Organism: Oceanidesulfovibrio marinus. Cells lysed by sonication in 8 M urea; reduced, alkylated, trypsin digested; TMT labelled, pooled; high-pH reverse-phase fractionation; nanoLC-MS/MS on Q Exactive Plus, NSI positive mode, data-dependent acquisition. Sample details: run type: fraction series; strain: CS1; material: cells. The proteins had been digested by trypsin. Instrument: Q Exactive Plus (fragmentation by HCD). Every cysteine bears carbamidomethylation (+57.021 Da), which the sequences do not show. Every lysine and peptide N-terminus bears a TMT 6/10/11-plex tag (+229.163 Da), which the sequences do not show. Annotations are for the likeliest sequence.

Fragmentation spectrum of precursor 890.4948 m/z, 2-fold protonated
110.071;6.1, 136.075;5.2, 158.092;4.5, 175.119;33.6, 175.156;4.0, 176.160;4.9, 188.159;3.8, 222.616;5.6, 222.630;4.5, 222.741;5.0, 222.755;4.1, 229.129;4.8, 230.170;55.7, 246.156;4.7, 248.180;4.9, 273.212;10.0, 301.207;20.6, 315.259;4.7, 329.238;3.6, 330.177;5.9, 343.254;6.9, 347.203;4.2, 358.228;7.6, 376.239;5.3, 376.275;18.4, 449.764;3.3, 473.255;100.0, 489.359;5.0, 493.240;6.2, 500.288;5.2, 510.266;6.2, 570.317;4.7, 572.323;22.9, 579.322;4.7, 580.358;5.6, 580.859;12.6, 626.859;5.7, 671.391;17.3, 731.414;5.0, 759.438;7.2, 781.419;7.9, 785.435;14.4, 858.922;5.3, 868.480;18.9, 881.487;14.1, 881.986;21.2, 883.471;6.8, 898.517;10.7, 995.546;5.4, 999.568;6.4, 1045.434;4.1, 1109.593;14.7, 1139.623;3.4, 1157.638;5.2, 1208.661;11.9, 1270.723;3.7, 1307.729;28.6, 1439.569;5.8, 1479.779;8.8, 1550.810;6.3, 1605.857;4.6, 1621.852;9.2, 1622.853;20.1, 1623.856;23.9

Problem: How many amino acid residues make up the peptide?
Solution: It contains 15 residues.

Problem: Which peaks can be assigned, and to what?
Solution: y1+ (175.119), y2+ (246.156), y3+ (347.203), y4+ (510.266), y7+ (781.419), y9+ (995.546), y10+ (1109.593), y11+ (1208.661), y12+ (1307.729), y14+ (1479.779), b1+ (301.207), b2+ (358.228), b3+ (473.255), b4+ (572.323), b5+ (671.391), b6+ (785.435), b7+ (898.517), b8+ (999.568), b10+ (1157.638), b11+ (1270.723), b14+ (1605.857), y1-NH3+ (158.092), y2-NH3+ (229.129), y3-NH3+ (330.177), y4-NH3+ (493.240), b10-H2O+ (1139.623), a1+ (273.212), p-H2O++ (881.487), p-NH3++ (881.986), imm Y (136.075), cleaved tag (230.170)

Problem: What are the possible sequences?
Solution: AGDVVNLTGTIYTAR (0.99)